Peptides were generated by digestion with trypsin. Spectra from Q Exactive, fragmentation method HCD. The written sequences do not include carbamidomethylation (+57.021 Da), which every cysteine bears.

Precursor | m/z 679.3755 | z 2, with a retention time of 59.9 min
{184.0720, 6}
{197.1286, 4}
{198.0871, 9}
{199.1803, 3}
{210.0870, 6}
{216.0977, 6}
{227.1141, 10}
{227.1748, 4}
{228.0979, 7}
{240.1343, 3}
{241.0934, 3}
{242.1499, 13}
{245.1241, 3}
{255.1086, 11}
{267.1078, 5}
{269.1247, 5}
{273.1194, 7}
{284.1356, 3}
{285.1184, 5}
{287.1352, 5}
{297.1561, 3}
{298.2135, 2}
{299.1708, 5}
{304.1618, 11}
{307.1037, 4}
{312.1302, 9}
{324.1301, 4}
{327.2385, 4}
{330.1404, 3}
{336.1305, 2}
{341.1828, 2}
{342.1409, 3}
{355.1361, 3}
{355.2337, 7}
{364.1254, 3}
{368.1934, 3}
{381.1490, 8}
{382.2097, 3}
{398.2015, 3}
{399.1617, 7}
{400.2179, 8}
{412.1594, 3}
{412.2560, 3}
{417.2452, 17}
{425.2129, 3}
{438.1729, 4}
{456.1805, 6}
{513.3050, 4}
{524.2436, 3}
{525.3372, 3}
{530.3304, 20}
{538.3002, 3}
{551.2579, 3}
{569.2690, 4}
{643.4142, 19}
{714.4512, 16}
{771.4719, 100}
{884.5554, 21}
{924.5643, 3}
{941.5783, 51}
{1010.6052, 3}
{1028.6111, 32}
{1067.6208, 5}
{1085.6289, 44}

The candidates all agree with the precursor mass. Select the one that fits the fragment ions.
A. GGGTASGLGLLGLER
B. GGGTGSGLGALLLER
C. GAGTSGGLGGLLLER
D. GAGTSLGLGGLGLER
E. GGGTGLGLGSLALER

Option B: GGGTGSGLGALLLER. The b and y ion matches total 4 for A, 12 for B, 5 for C, 3 for D and 6 for E.

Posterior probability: 0.99
Peak labels: y2 (304.16); y3 (417.25); y4 (530.33); y5 (643.41); y6 (714.45); y7 (771.47); y8 (884.56); y9 (941.58); y10 (1028.61); y11 (1085.63); b4 (273.12); b5 (330.14); y2-NH3 (287.14); y3-NH3 (400.22); y4-NH3 (513.31); y10-H2O (1010.61); y11-H2O (1067.62); b4-H2O (255.11); b5-H2O (312.13); b6-H2O (399.16); b7-H2O (456.18); b8-H2O (569.27); a4 (245.12); int. GGT-H2O (198.09); int. LL-CO (199.18); int. GGT (216.10); int. LL (227.17); int. LGA (242.15); int. ALL (298.21); int. GLGA (299.17); int. LGAL (355.23)